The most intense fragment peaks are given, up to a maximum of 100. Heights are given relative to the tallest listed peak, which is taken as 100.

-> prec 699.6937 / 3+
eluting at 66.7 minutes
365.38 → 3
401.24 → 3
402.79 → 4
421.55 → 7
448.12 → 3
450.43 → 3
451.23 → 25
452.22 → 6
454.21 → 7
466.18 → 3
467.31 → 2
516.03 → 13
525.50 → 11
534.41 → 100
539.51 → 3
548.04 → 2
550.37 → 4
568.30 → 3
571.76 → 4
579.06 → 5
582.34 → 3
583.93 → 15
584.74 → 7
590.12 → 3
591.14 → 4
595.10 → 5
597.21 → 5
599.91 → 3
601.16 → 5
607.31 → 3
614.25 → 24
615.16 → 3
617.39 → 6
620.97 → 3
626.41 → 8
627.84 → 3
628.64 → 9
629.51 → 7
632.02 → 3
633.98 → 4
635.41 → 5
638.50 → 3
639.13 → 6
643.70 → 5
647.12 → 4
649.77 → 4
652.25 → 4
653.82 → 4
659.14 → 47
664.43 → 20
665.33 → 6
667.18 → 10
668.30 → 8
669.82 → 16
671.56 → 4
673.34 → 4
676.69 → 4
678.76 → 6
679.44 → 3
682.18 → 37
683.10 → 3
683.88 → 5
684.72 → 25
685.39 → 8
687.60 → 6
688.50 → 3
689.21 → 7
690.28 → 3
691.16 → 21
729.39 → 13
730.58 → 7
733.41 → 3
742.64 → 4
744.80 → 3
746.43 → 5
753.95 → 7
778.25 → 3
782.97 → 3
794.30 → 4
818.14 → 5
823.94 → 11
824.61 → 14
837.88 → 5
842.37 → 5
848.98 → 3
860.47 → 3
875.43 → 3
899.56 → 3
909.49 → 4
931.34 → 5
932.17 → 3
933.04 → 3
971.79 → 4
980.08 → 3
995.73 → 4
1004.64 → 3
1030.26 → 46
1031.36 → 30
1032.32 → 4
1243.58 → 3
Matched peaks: 451.23 y1, 614.25 y2, 729.39 y3, 842.37 y4, 534.41 y7 2+, 591.14 b5, 931.34 b9, 1030.26 b10, 516.03 b10 2+, 628.64 b13 2+, 684.72 b14 2+, 823.94 b16 2+, 583.93 y8 2+ or b12-H2O 2+, 452.22 y1 iso1, 615.16 y2 iso1, 730.58 y3 iso1, 932.17 b9 iso1, 1031.36 b10 iso1
Proposed sequence: MAPYQGPDAVPGALDYK(tmtpro) [confident]
Source protein: Alpha-actinin-4 (ACTN4, O43707); Protein positions: 883-899; Organism: Homo sapiens; Observed mass: 2096.059 Da; Residues whose order the peaks leave open: M1-Q5, G6-A9, P11-A13

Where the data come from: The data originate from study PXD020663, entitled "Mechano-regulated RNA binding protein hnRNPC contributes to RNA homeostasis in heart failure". Derived from Homo sapiens. Digestion of the proteins employed trypsin. Precursors were fragmented using CID; instrument: Orbitrap Fusion Lumos. The fragment scans are low resolution (about ±0.5 m/z).